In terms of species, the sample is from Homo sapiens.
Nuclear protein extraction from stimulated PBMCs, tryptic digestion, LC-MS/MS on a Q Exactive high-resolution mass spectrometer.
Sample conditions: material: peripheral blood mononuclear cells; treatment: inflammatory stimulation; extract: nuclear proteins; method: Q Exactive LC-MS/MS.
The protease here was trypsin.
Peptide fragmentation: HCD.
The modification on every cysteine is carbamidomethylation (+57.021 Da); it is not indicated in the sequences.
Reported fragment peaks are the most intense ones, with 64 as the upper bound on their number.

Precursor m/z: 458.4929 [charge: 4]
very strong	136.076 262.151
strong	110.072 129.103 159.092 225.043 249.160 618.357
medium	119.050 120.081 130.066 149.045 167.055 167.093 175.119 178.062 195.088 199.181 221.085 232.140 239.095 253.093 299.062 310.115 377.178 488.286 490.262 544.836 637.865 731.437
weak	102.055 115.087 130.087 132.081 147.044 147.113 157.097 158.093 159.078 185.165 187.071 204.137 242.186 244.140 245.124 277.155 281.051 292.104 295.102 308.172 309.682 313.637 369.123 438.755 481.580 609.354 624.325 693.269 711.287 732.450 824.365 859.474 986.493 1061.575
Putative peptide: YIIGHDAGSWLKIDSR (very high)
Mods: none | Elemental formula: C83H127N23O24 | Calculated monoisotopic mass: 1829.9424 Da | Explained intensity: 57% | Cleavages seen: 9 of 15 | Protein's organism: Homo sapiens | Measured neutral mass: 1829.942 Da | Order not shown by the fragments: Y1-I2, I3-H5, D6-A7, G8-W10
Ions assigned: Imm-H = 110.072, Imm-Y = 136.076, y1-17 = 158.093, internal-DA-28 = 159.078, Imm-W = 159.092, internal-GH-28 = 167.093, y1 = 175.119, internal-DA = 187.071, internal-GH = 195.088, internal-LK = 242.186, y2-18 = 244.140, y2-17 = 245.124, a2 = 249.160, internal-HD = 253.093, y2 = 262.151, b2 = 277.155, internal-IGH = 308.172, y5^2+ = 309.682, internal-GHD = 310.115, y3 = 377.178, y4 = 490.262, y5 = 618.357, y11^2+ = 624.325, y6 = 731.437, y9 = 1061.575